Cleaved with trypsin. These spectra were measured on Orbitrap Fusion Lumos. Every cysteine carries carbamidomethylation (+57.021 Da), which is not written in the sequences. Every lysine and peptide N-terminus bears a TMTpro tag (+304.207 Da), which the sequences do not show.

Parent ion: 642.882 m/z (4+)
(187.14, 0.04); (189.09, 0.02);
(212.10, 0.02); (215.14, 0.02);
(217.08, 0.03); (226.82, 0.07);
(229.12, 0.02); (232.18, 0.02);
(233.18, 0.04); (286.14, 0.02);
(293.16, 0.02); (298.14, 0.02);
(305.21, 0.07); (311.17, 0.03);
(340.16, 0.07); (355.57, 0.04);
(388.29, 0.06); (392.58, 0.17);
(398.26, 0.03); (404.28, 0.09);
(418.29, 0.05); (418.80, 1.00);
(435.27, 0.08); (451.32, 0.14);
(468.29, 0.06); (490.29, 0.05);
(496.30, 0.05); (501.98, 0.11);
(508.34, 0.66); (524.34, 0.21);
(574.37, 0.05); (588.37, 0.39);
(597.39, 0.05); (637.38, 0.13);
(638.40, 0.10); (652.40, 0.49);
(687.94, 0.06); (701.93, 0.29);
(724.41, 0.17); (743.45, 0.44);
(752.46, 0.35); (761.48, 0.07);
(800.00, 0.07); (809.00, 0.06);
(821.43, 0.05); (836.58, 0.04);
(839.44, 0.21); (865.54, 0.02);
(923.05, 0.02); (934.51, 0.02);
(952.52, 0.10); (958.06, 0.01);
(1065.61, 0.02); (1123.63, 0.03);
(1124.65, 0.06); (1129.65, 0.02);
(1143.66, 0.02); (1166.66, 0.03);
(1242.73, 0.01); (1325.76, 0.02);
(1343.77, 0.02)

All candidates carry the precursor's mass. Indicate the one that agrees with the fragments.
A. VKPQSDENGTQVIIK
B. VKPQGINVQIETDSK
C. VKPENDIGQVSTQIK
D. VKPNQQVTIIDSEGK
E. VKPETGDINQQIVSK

Final answer: D, VKPNQQVTIIDSEGK.

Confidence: 99%
Matched peaks:
187.14,TI-CO internal
189.09,SE-CO internal
212.10,PN internal
215.14,TI internal
217.08,SE internal
229.12,ID internal
305.21,tag ion
340.16,PNQ internal
404.28,b1
418.80,b2++
451.32,y1
508.34,y2
524.34,b4++
588.37,b5++
637.38,y3
652.40,b6++
701.93,b7++
724.41,y4
743.45,b8-H2O++
752.46,b8++
800.00,b9-H2O++
809.00,b9++
821.43,y5-H2O
836.58,b2
839.44,y5
865.54,b10++
923.05,b11++
934.51,y6-H2O
952.52,y6
958.06,b12-NH3++
1065.61,y7
1166.66,y8